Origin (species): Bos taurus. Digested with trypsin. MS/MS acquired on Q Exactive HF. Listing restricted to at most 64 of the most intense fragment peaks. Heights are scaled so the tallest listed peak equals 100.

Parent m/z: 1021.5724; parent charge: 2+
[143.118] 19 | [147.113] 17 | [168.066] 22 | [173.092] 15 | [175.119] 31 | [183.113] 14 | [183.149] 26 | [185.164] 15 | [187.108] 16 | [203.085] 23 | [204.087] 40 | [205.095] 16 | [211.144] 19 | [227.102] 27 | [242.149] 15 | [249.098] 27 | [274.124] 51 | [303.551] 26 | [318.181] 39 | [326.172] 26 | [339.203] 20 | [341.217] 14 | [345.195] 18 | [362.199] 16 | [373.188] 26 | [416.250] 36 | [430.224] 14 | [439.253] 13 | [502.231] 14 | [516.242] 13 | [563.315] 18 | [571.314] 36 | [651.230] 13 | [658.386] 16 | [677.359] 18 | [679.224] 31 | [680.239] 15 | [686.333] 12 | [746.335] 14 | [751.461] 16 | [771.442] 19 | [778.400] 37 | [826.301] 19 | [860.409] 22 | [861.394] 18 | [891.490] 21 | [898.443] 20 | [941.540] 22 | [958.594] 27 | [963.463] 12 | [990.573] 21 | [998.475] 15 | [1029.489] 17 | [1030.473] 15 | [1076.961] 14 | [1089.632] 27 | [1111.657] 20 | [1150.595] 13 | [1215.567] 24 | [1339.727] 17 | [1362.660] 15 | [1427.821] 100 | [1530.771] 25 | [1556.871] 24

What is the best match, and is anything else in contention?
AMAVLEPLQVVITNFPATK
Est. probability: 99%

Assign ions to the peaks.
y1 at 147.11 | y4 at 416.25 | y5 at 563.32 | y6 at 677.36 | y7 at 778.40 | y8 at 891.49 | y9 at 990.57 | y10 at 1089.63 | y13 at 1427.82 | y14 at 1556.87 | b2 at 203.09 | b3 at 274.12 | b4 at 373.19 | a4 at 345.20 | PLQ internal at 339.20 | LQV internal at 341.22 | VLEP internal at 439.25

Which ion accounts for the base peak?
m/z 1427.821, ion y13, the last 13 residues (PLQVVITNFPATK), charge 1+.

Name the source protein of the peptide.
Glutamine--tRNA ligase (QARS1, Q3MHH4), residues 568 to 586.